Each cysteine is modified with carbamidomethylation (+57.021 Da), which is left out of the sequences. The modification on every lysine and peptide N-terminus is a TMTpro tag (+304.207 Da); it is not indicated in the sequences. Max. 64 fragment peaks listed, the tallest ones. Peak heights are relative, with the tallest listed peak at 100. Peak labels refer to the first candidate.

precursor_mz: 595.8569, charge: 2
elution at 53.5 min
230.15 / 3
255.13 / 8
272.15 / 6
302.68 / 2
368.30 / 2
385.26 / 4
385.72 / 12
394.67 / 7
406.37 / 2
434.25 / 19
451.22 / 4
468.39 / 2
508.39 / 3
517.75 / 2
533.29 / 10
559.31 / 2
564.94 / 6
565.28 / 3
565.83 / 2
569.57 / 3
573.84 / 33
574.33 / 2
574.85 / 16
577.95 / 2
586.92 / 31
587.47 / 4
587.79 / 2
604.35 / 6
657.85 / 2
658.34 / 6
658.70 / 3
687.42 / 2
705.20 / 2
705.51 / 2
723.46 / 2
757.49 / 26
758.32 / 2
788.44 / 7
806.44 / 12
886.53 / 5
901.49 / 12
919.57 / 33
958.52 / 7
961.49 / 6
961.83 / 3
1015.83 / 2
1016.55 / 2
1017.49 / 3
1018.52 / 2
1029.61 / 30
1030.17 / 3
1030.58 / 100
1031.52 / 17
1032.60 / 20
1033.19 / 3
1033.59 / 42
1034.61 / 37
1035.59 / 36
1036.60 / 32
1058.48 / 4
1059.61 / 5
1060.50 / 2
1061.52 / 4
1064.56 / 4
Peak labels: y2+ (272.15); y3+ (385.26); y6+ (658.34); y7+ (757.49); b1+ (434.25); b2+ (533.29); b3+ (604.35); b4+ (705.51); b5+ (806.44); b6+ (919.57); b7+ (1016.55); y2-NH3+ (255.13); y3-NH3+ (368.30); b4-H2O+ (687.42); b5-H2O+ (788.44); b6-H2O+ (901.49); a1+ (406.37); prec-H2O++ (586.92); y7+ 13C (758.32)
ID: EVATTLPR (near certain, 99%)
Molecular formula: C46[13C]7H92N12[15N]2O16
Monoisotopic mass: 1189.6991 Da
Precursor mass error: +0.1 ppm
Backbone bonds with an ion: 7 of 7
From protein: Amidase (KY5_0557, A0A291Q255)

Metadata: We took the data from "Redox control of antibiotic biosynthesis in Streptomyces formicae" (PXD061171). This one is from Streptomyces formicae. Biomass from SFM agar (5 days, cellophane) lysed in SDS, chloroform/methanol precipitation, trypsin digestion in SDC, TMT16plex labelling, pooled, high-pH reversed-phase fractionation, LC-MS/MS on Orbitrap Eclipse. Conditions of this sample: material: whole-cell biomass; medium: SFM agar; time: 5 days growth. Digestion protease: trypsin. Run on Orbitrap Eclipse, fragmented with CID. Expect fragment mass errors of up to 0.5 m/z.